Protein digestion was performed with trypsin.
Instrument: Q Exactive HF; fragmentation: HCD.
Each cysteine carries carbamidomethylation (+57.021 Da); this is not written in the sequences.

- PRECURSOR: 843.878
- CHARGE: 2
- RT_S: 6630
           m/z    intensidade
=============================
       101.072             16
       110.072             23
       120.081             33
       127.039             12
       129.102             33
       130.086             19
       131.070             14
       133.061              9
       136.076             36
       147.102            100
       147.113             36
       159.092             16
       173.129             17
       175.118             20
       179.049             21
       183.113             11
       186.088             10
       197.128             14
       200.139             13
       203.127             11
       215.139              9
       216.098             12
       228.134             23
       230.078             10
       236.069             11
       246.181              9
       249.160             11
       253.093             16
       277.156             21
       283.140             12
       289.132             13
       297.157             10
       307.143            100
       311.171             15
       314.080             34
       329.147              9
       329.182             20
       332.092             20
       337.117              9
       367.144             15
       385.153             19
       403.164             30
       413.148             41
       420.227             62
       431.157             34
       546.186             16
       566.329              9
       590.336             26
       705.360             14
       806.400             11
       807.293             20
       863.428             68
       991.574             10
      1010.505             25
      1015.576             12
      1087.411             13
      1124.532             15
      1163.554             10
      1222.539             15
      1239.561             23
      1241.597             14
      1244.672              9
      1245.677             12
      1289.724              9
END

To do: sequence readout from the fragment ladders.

The 2+ precursor ion, m/z 843.878, has neutral mass 1685.741 Da.

y series, read from the C-terminus, beginning at water plus a proton (19.018):
y1 147.113: +128.095 = K
y2 307.143: +160.030 = C(+57.02)
y3 420.227: +113.084 = L/I
y5 590.336: +170.109 = possibly A + V, or G + L/I (order not shown)
y6 705.360: +115.024 = D
y7 806.400: +101.040 = T
y8 863.428: +57.028 = G
y9 1010.505: +147.077 = F
y10 1124.532: +114.027 = N
y11 1239.561: +115.029 = D
Last y -> MH+ (whole peptide): 447.19 = residues left unassigned

Combined: <447.19>DNFGTD<170.109>LCK. These steps give only the mass of each gap. Read L as L or I.

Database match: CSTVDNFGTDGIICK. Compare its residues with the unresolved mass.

- C[Carbamidomethyl]STV: calculated 447.179, observed 447.19
- GI: calculated 170.106, observed 170.109
Calculated mass 1685.739 Da; observed 1685.741 Da.

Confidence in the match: confident, 99%
Peaks accounted for: imm(F) = 120.08 | y(1)-H2O = 129.10 | y(1)-NH3 = 130.09 | y(1) = 147.11 | y(2)-H2O = 289.13 | y(2) = 307.14 | VDN internal = 329.15 | y(3) = 420.23 | y(5) = 590.34 | y(6) = 705.36 | y(7) = 806.40 | b(7)-NH3 = 807.29 | y(8) = 863.43 | y(9) = 1010.51 | y(10) = 1124.53 | y(11)-NH3 = 1222.54 | y(11) = 1239.56